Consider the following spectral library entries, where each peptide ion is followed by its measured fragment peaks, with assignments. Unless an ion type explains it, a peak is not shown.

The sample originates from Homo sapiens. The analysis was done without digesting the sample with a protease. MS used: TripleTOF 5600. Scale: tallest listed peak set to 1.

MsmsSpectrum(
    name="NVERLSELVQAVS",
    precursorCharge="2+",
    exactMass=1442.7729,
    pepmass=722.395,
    productMz=np.array([341.216, 343.165, 471.259, 520.796, 620.334, 800.421, 811.397, 828.414, 913.512, 941.505, 1012.579, 1040.570, 1140.633, 1168.626, 1211.669, 1239.675]),
    i=np.array([0.12, 0.09, 0.11, 0.16, 0.30, 0.10, 0.08, 0.63, 0.20, 1.00, 0.27, 0.56, 0.09, 0.25, 0.12, 0.18]),
    label=["int LVQ", "b3", "b8 2+", "b9 2+", "b11 2+", "a7", "b7-NH3", "b7", "a8", "b8", "a9", "b9", "a10", "b10", "a11", "b11"]
)
Estimated confidence: 99%

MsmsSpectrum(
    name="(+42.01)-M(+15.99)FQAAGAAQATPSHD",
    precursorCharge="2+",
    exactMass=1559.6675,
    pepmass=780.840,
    productMz=np.array([110.072, 120.083, 190.053, 253.093, 271.104, 276.134, 337.122, 347.172, 358.134, 401.179, 437.177, 455.185, 465.180, 536.220, 556.232, 607.255, 627.272, 664.272, 735.319, 738.317, 826.364, 897.419, 954.418, 1025.463, 1096.492, 1371.622]),
    i=np.array([0.10, 0.23, 0.64, 0.10, 0.44, 0.45, 0.12, 0.22, 0.17, 0.09, 0.14, 1.00, 0.26, 0.72, 0.29, 0.21, 0.19, 0.15, 0.12, 0.09, 0.23, 0.09, 0.47, 0.33, 0.32, 0.10]),
    label=["imm(H)", "imm(F)", "b1", "y2-H2O", "y2", "int FQ", "b2", "int FQA", "y3", "b3-CH4SO", "a3", "y4", "b3", "b4", "y5", "b5", "y6", "b6", "b7", "y7-NH3", "y8", "y9", "y10", "y11", "y12", "y14"]
)
Estimated confidence: 99%